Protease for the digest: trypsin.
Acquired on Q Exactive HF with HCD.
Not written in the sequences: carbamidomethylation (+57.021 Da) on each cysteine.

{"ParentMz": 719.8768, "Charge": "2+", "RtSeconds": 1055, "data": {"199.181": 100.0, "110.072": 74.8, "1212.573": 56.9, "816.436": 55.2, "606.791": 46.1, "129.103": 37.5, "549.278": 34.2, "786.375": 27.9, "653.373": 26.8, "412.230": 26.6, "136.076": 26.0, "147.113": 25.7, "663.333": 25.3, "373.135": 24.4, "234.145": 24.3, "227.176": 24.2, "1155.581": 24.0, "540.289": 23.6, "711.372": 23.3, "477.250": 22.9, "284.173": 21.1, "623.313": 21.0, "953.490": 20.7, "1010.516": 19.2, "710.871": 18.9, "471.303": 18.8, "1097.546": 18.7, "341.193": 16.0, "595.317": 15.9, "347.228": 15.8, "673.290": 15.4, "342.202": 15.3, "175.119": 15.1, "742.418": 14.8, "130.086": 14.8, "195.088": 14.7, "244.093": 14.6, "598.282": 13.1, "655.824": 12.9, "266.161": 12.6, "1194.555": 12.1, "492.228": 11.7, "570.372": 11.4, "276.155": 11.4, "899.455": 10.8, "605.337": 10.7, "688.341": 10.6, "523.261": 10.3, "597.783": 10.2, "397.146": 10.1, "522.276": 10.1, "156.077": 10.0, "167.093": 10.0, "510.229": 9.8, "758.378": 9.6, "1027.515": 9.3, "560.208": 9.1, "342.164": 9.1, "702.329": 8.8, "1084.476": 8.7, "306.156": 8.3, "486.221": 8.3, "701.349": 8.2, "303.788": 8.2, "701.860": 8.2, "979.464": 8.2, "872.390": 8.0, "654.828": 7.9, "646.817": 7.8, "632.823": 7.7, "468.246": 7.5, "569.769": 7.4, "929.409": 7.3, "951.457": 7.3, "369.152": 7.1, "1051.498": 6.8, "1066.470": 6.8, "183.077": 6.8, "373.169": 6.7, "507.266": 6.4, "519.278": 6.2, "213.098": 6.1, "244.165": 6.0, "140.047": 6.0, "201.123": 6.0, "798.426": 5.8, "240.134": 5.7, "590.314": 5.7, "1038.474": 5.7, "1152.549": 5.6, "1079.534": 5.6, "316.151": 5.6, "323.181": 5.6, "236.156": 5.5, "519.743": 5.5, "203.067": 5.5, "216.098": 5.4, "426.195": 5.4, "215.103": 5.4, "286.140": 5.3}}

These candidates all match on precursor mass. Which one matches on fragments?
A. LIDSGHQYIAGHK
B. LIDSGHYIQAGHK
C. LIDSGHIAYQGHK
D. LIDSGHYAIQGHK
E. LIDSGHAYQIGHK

Pick B, LIDSGHYIQAGHK. b and y ions that find a matching peak: 19 for A, 23 for B, 17 for C, 19 for D and 17 for E.

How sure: 99%
Fragment annotation:
H immonium: 110.072
y1-H2O: 129.103
y1-NH3: 130.086
Y immonium: 136.076
y1: 147.113
GH-CO internal: 167.093
GH internal: 195.088
a2: 199.181
DS internal: 203.067
b2: 227.176
y2-H2O: 266.161
y2: 284.173
IDS internal: 316.151
y3-H2O: 323.181
y3: 341.193
b3: 342.202
IDSG internal: 373.169
DSGH internal: 397.146
y4: 412.230
b5-H2O: 468.246
y8 2+: 477.250
y5-NH3: 523.261
y5: 540.289
y10 2+: 549.278
a6: 595.317
y11-H2O 2+: 597.783
y11-NH3 2+: 598.282
y11 2+: 606.791
b6: 623.313
b12 2+: 646.817
y6: 653.373
y12 2+: 663.333
p-H2O 2+: 710.871
p-H2O 2+ M+1: 711.372
a7: 758.378
b7: 786.375
y7: 816.436
b8: 899.455
y8: 953.490
y9: 1010.516
b9: 1027.515
y10-H2O: 1079.534
y10: 1097.546
b11: 1155.581
y11-H2O: 1194.555
y11: 1212.573